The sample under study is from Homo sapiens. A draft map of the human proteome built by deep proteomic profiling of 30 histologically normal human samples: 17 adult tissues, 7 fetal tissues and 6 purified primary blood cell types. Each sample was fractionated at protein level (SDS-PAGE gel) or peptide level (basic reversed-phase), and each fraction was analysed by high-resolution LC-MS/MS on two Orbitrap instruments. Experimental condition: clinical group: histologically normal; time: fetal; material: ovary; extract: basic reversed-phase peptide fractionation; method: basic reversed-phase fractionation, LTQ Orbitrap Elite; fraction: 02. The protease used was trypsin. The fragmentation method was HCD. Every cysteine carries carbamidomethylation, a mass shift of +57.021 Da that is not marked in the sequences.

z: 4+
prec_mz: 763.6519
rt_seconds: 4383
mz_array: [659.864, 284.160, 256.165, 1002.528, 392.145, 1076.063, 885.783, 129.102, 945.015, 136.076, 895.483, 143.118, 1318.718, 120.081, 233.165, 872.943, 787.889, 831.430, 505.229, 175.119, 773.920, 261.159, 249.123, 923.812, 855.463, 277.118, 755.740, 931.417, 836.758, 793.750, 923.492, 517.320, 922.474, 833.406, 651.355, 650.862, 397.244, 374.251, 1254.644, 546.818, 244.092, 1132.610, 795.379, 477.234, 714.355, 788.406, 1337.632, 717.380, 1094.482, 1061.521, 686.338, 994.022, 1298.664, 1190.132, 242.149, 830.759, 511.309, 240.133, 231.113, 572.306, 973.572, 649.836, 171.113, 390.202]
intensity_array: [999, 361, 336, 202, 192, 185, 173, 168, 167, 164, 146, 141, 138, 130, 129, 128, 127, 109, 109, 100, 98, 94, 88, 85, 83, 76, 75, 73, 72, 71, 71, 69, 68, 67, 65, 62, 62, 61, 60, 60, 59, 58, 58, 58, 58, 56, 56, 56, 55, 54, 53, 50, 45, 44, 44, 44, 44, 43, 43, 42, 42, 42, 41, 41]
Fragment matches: {"175.12": "y1 +R", "517.32": "y4 +RVS", "546.82": "y9++", "1318.72": "y11 +PE", "659.86": "y11++", "717.38": "y12++ +D", "773.92": "y13++ +I", "831.43": "y14++ +D", "895.48": "y15++ +K", "945.02": "y16++ +V", "1002.53": "y17++ +D", "1076.06": "y18++ +F", "1132.61": "y19++ +I", "793.75": "y20+++ +D", "1254.64": "y21++ +E", "836.76": "y21+++", "885.78": "y22+++ +F", "284.16": "b3 +(ac)-AGI", "397.24": "b4 +L", "650.86": "y11-H2O++", "651.36": "y11-NH3++", "994.02": "y17-NH3++", "256.17": "a3", "143.12": "GI-CO internal", "171.11": "GI internal", "233.17": "LF-CO internal", "249.12": "FE-CO internal", "261.16": "LF internal", "277.12": "FE internal", "390.20": "LFE internal", "392.15": "FED internal", "505.23": "LFED internal", "120.08": "Imm-F"}
Peptide: (ac)-AGILFEDIFDVKDIDPEGKKFDRVSR [0.99]
Molecular formula: C138H215N35O43 | Monoisotopic mass: 3050.5713 Da | Precursor error: +2.4 ppm | Share of listed intensity explained: 69% | Species: Homo sapiens | Measured neutral mass: 3050.578 Da | Order taken from the database: A1-I3, P16-E17, G18-D22, R23-S25